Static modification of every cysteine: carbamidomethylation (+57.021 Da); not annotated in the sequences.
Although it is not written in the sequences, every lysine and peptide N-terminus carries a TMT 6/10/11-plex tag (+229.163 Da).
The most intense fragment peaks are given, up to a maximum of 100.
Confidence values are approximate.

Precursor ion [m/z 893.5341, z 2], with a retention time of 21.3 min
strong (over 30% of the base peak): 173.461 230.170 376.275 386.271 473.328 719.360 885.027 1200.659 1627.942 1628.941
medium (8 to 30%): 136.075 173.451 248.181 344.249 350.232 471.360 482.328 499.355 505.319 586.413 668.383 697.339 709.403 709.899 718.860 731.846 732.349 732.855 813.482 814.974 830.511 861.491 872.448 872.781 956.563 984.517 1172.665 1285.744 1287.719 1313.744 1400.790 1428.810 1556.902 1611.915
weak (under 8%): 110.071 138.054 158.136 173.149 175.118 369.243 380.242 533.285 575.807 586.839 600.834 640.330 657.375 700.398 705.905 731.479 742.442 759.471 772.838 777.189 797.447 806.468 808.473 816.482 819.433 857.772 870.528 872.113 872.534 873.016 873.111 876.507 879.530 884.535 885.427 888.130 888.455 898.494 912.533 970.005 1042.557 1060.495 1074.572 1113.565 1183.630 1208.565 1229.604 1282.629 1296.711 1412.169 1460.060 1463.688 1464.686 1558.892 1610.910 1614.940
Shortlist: {"RIPYAPSGEIPK": "99%"}
Modified residues: only the fixed ones | Chemical formula: C77[13C]8H138N18[15N]2O21 | Calculated mass: 1785.0554 Da | Error: -1.0 ppm | Backbone bonds with an ion: 7 of 11 | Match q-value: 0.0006 | Organism: Homo sapiens | Neutral mass: 1785.054 Da
Peak annotations: y(1) at 376.275, y(2) at 473.328, y(3) at 586.413, y(7) at 956.563, y(10) at 1287.719, y(11) at 1400.790, b(1) at 386.271, b(2) at 499.355, b(4) at 759.471, b(5) at 830.511, b(9) at 1200.659, b(9)^2 at 600.834, b(10) at 1313.744, b(10)^2 at 657.375, b(11)^2 at 705.905, y(9)-H2O at 1172.665, b(2)-NH3 at 482.328, b(4)-NH3 at 742.442, b(5)-NH3 at 813.482, b(9)-NH3 at 1183.630, b(10)-NH3 at 1296.711, a(2) at 471.360, a(4) at 731.479, a(10) at 1285.744, precursor-H2O^2 at 884.535, precursor-NH3^2 at 885.027, Imm-Y at 136.075, intact tag at 230.170

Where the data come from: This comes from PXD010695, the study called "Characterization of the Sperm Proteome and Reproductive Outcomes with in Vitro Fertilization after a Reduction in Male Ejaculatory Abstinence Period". The sample was taken from Homo sapiens. The sample: material: sperm from semen; clinical group: normal. Proteins were proteolysed with trypsin. For these measurements the instrument was Orbitrap Fusion and fragmentation was done by HCD.